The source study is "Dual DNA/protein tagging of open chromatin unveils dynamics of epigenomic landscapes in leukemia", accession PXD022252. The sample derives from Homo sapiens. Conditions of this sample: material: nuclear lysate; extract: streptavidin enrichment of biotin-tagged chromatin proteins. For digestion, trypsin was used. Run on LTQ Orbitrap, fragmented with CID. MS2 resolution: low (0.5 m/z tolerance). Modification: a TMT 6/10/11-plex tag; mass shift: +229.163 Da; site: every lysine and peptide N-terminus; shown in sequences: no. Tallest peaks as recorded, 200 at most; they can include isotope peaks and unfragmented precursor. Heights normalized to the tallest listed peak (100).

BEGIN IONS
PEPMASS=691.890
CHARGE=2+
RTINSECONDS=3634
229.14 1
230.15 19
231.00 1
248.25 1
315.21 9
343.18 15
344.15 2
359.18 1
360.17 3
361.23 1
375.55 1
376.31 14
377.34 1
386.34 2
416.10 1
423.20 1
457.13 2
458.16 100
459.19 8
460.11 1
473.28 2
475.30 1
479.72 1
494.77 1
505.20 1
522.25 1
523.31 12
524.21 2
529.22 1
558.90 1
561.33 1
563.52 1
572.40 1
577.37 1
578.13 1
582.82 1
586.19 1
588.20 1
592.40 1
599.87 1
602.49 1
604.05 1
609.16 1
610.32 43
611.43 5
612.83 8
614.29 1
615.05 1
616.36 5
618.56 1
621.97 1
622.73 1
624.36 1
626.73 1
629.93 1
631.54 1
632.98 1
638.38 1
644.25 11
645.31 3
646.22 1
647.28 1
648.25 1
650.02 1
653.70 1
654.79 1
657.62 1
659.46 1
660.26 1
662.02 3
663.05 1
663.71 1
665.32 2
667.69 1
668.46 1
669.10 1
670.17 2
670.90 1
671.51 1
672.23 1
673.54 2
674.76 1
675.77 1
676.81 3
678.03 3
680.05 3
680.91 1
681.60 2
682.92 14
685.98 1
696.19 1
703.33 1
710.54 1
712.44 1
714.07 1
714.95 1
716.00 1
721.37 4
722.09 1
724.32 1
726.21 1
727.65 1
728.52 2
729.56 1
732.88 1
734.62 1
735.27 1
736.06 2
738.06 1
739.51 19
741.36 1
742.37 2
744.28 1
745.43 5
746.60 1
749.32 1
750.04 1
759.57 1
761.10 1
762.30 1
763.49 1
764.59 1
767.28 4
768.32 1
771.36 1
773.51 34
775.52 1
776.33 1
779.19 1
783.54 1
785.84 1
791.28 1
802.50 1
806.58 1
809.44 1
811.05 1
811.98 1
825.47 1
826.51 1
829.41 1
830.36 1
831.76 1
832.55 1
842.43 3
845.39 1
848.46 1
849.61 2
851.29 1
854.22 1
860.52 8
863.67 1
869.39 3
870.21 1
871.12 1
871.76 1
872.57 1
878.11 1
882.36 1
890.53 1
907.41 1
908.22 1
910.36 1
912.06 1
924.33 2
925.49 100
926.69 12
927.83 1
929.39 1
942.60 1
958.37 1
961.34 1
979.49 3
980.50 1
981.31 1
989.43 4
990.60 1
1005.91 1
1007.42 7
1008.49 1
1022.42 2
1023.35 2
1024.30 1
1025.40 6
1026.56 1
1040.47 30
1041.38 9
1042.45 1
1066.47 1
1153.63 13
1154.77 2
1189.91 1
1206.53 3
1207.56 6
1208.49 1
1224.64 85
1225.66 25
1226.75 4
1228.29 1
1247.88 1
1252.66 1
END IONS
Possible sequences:
#1 LDWESFK (99%)
Chemical formula: C60[13C]8H101N11[15N]2O17
Explained intensity: 59%
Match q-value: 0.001
Protein match: Craniofacial development protein 1 (CFDP1, Q9UEE9)
Neutral mass: 1381.765 Da
Order not fixed by the main ion series: none
Assignments: 315.21 a1; 343.18 b1; 376.31 y1; 377.34 y1 M+1; 458.16 b2; 459.19 b2 M+1; 523.31 y2; 524.21 y2 M+1; 610.32 y3; 611.43 y3 M+1; 616.36 a3; 644.25 b3; 645.31 b3 M+1; 682.92 p-H2O++; 721.37 y4-H2O; 739.51 y4; 745.43 a4; 773.51 b4; 842.43 b5-H2O; 860.52 b5; 925.49 y5; 926.69 y5 M+1; 979.49 a6; 989.43 b6-H2O; 990.60 b6-H2O M+1; 1007.42 b6; 1008.49 b6 M+1; 1023.35 y6-NH3; 1024.30 y6-NH3 M+1; 1040.47 y6; 1041.38 y6 M+1